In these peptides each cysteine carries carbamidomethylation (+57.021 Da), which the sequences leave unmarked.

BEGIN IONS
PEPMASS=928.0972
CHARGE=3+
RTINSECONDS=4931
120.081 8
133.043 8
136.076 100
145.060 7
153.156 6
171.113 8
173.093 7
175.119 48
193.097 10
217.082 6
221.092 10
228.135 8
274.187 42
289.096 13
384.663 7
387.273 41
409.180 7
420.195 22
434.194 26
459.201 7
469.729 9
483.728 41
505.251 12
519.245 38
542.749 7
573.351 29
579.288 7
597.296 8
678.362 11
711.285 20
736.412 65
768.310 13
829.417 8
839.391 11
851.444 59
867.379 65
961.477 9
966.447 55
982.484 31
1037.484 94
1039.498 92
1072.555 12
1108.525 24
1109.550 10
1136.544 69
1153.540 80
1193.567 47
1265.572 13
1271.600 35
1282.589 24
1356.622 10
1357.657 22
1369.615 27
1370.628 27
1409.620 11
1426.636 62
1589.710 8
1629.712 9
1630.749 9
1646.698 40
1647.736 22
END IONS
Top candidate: CGAAVDHGVVAVGYGSENGMDYWIVR (0.99)
Mods: only the fixed ones
Chemical formula: C121H180N34O38S2
Calculated mass: 2781.2639 Da
Matched intensity: 85%
Bond coverage: 21 of 25
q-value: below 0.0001
Order not shown by the fragments: C1-A3, A4-V5, D6-H7
Interpreted peaks:
mz,ion
133.043,a1
136.076,imm Y
145.060,internal-GS
171.113,internal-AV
175.119,y1
193.097,internal-GY-CO
217.082,internal-SE
221.092,internal-GY
228.135,internal-AVG
274.187,y2
289.096,b3
384.663,b8(2+)
387.273,y3
409.180,internal-VDHG
434.194,b9(2+)
459.201,b5
483.728,b10(2+)
519.245,b11(2+)
573.351,y4
597.296,b13(2+)
711.285,b7
736.412,y5
768.310,b8
851.444,y6
867.379,b9
966.447,b10
982.484,y7
1037.484,b11
1039.498,y8
1136.544,b12
1153.540,y9
1193.567,b13
1265.572,y10-NH3
1282.589,y10
1356.622,b14
1369.615,y11
1370.628,y11 13C
1409.620,y12-NH3
1426.636,y12
1589.710,y13
1629.712,b17
1646.698,y14

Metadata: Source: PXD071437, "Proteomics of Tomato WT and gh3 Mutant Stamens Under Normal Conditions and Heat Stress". Species: Solanum lycopersicum. Experimental condition: strain: Micro-Tom; material: stamens from 10 mm floral buds. Peptides were generated by digestion with trypsin. Which instrument? Q Exactive.